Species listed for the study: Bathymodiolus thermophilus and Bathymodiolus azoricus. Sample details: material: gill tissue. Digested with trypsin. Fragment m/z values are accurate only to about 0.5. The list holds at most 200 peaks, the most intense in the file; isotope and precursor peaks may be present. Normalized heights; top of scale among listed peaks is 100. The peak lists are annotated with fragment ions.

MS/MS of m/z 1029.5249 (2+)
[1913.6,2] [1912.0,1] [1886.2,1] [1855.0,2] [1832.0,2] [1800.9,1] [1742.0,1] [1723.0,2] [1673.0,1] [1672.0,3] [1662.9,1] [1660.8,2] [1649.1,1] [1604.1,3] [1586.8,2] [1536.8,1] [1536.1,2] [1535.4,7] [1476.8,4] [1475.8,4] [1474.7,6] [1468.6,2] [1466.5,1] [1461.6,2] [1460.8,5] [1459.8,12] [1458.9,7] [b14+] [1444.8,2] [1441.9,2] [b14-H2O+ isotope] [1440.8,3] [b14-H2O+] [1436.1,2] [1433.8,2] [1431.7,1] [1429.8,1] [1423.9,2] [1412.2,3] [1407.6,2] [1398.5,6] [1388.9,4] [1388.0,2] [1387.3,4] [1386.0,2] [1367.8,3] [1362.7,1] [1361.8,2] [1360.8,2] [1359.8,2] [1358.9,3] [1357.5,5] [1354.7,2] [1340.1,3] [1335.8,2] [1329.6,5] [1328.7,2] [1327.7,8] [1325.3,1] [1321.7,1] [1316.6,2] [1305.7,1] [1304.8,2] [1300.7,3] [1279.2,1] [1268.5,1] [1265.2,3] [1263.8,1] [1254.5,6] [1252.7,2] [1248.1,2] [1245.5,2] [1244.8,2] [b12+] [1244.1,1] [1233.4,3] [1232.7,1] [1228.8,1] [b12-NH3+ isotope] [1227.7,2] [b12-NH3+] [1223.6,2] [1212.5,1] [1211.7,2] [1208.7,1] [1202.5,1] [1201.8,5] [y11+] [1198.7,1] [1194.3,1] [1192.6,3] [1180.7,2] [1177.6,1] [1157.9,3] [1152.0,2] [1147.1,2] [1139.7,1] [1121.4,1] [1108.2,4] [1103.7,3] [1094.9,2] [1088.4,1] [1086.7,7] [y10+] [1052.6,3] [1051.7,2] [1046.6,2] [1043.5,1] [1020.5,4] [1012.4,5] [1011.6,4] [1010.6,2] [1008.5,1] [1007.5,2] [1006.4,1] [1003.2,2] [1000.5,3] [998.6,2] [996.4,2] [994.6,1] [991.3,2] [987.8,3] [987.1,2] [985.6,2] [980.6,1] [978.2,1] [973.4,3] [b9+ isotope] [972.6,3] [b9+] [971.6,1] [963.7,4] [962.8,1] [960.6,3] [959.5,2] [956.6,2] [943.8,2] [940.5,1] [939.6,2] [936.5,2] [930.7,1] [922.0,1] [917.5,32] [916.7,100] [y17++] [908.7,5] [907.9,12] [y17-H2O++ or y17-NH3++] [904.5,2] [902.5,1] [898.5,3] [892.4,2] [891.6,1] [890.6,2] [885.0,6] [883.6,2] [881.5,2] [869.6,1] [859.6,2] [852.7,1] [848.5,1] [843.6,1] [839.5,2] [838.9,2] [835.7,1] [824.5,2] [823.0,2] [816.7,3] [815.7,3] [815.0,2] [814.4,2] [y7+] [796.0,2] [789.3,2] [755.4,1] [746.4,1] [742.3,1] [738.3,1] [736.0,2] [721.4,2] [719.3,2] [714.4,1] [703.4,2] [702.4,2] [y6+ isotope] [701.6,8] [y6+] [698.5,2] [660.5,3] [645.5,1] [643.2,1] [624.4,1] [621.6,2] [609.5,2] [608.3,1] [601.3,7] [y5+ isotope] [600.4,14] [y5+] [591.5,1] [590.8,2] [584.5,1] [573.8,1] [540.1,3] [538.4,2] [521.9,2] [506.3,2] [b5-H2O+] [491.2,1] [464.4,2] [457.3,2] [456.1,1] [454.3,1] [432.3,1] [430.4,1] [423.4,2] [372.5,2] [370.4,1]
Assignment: ILPSIM(+15.99)GEDSGQLTPDQLK (fairly confident)
Elemental formula: C88H148N22O32S
Bonds covered: 6 of 18
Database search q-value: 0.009
Observed mass: 2057.035 Da
Stretches of unproven order: P3-E8, S10-Q12, P15-K19